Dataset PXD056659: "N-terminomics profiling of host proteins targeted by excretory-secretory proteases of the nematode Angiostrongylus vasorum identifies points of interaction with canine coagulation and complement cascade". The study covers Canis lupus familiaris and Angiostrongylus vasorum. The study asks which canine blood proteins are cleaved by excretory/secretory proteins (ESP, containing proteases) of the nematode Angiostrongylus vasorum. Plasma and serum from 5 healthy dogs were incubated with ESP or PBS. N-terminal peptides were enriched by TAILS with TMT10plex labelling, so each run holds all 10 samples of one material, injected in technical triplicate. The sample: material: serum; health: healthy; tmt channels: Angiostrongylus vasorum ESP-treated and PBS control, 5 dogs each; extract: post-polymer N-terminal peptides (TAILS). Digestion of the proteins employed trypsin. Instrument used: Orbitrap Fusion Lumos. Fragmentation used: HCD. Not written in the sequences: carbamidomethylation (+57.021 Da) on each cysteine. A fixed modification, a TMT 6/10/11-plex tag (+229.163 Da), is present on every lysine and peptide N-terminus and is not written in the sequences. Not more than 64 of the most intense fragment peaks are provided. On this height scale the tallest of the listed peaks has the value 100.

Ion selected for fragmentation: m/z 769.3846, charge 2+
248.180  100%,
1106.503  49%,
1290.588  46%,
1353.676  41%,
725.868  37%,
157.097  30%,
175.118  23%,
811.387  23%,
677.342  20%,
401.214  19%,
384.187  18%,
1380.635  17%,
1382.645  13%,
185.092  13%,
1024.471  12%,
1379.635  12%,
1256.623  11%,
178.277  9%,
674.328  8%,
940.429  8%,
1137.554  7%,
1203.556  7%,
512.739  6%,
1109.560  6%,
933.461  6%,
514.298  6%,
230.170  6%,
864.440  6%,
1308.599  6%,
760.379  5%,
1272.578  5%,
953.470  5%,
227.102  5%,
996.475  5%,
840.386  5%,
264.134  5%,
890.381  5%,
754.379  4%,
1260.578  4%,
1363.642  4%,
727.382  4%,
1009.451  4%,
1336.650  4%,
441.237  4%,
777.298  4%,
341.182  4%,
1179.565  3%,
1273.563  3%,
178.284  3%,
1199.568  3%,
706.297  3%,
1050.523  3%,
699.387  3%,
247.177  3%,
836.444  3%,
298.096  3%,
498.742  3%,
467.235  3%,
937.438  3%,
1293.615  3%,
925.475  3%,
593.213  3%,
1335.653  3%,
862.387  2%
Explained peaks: 175.118 y1 +R, 401.214 y3 +PE, 514.298 y4 +I, 674.328 y5 +C, 811.387 y6 +H, 940.429 y7 +E, 727.382 b5, 864.440 b6 +H, 1024.471 b7 +C, 512.739 b7++, 1137.554 b8 +I, 1363.642 b10 +PE, 384.187 y3-NH3, 1009.451 y8-H2O, 1106.503 y9-H2O, 1203.556 y10-H2O, 699.387 a5, 836.444 a6, 996.475 a7, 1109.560 a8, 1335.653 a10, 760.379 parent-H2O++, 230.170 intact tag, 1336.650 a10 isotope
Peptide call: SPPSEHCIPER, 0.99
Mods: only the fixed ones; Chemical formula: C62[13C]4H105N18[15N]O21S; Mass error: -0.7 ppm; Explained intensity: 35%; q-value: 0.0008; Order taken from the database: S1-S4, P9-E10